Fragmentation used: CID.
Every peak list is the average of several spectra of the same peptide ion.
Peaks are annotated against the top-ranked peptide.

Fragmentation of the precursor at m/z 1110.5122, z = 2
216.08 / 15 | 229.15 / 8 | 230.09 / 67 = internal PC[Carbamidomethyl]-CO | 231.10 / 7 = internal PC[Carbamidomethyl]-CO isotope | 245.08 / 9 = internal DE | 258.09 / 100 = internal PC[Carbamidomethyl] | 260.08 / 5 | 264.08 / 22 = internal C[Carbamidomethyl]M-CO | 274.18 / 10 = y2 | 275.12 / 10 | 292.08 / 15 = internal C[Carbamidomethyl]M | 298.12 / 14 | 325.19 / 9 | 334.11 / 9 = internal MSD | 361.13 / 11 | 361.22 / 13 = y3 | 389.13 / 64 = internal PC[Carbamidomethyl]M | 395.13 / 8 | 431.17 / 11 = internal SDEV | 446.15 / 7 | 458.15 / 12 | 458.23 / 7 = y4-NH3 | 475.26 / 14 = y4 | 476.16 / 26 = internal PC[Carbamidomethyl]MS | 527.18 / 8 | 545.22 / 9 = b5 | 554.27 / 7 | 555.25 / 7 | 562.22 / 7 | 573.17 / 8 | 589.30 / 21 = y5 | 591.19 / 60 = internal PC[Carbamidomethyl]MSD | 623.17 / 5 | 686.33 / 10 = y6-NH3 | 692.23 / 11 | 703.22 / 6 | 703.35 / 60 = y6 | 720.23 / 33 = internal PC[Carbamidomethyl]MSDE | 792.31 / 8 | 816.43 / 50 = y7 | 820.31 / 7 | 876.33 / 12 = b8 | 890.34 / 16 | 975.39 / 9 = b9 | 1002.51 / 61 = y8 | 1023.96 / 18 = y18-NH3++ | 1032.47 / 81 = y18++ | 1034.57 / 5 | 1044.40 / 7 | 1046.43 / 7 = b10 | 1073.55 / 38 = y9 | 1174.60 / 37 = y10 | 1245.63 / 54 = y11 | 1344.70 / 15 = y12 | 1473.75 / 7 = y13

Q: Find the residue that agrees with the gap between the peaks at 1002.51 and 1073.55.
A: Observed difference: 71.04. Matching residue: alanine (A). Residue mass: 71.04.

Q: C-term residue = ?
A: Arginine (R).

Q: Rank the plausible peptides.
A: GVPC[Carbamidomethyl]MSDEVATAWLNNNSVR
Assignment confidence: 99%
Close rivals: none found

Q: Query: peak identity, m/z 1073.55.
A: Assignment for m/z 1073.55: y9, i.e. the last 9 residues (AWLNNNSVR), charge 1+.

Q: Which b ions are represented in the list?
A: b5, b8, b9 and b10.

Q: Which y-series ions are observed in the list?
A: y2, y3, y4, y5, y6, y7, y8, y9, y10, y11, y12, y13 and y18.